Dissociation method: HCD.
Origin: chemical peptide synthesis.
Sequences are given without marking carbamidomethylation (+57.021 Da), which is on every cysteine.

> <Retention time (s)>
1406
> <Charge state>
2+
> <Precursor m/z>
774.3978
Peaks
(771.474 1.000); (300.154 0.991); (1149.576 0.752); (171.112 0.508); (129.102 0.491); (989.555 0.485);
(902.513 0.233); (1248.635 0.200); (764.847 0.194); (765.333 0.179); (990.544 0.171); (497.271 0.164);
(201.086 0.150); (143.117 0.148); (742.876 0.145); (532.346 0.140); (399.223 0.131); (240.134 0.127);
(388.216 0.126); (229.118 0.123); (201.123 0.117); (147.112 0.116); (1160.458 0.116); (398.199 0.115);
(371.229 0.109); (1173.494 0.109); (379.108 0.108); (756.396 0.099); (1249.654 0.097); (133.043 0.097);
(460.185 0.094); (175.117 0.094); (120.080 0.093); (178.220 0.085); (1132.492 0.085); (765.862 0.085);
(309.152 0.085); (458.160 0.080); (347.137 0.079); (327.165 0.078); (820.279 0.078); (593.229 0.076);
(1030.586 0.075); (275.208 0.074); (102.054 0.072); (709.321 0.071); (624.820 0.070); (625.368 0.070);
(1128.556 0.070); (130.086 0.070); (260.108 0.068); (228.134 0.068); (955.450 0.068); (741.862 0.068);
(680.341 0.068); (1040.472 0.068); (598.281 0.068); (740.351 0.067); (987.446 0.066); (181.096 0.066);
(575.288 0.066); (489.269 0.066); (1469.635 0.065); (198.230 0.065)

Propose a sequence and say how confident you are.
1. VAEVCSMPAASAVKK | 0.99

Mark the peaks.
147.11 y1, 275.21 y2, 532.35 y5, 771.47 y8, 902.51 y9, 989.56 y10, 1149.58 y11, 575.29 y11(2+), 1248.64 y12, 624.82 y12(2+), 171.11 b2, 300.15 b3, 399.22 b4, 129.10 y1-H2O, 130.09 y1-NH3, 680.34 y13-H2O(2+), 143.12 a2, 371.23 a4, 201.09 internal AE, 201.12 internal EV-CO, 229.12 internal EV, 240.13 internal PAA, 260.11 internal VC, 327.17 internal PAAS, 347.14 internal VCS, 379.11 internal CSM, 398.20 internal PAASA, 460.19 internal AEVC, 497.27 internal PAASAV, 102.05 immonium E, 133.04 immonium C(cam)